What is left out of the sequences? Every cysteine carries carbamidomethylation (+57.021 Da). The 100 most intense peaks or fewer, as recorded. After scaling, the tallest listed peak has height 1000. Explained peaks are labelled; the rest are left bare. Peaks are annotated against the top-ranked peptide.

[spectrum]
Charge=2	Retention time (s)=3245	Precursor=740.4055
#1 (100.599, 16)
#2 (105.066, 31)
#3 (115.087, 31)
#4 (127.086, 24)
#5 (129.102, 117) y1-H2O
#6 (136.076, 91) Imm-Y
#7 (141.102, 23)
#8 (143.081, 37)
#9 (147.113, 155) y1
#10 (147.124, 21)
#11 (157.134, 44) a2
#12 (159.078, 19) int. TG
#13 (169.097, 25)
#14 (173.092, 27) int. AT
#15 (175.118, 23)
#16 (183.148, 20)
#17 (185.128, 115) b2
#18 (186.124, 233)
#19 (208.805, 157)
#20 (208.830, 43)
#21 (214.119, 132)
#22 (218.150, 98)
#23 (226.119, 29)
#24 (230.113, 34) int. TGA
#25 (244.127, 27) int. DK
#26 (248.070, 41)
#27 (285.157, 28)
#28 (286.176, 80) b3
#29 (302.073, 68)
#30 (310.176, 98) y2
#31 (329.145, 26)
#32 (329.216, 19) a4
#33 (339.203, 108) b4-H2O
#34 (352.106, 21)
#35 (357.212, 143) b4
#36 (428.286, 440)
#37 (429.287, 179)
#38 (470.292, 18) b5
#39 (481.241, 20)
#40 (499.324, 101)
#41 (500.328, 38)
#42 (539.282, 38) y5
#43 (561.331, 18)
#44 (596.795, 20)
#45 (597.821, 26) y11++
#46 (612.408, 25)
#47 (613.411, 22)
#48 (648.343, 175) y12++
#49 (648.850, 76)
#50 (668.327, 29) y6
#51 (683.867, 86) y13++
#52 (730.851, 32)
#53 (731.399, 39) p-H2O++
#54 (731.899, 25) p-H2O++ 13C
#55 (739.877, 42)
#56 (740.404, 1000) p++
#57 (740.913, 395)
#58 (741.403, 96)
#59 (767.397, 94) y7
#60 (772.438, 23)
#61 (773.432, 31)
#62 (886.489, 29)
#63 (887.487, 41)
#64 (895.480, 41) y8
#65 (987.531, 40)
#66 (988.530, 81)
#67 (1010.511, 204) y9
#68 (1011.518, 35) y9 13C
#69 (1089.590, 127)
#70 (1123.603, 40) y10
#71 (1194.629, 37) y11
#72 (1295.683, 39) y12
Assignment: IATAIDKVETGAYK
Est. probability: 0.99
Elemental formula: C66H110N16O22
Calculated monoisotopic mass: 1478.7981 Da
Intensity explained: 50%
Bond coverage: 11 of 13
Protein: Septation ring formation regulator EzrA (ezrA, A0A3Q8C978)
Protein positions: 542-555
Observed mass: 1478.796 Da

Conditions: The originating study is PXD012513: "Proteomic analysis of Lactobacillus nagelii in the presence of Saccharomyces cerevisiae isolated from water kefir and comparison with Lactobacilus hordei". Recorded for this sample: organism: Liquorilactobacillus hordei; strain: TMW 1.1822; material: whole culture cells; treatment: none (single culture); time: 10 hour; medium: water kefir medium. Proteolytic enzyme: trypsin. How were the spectra acquired? On Q Exactive HF, using HCD.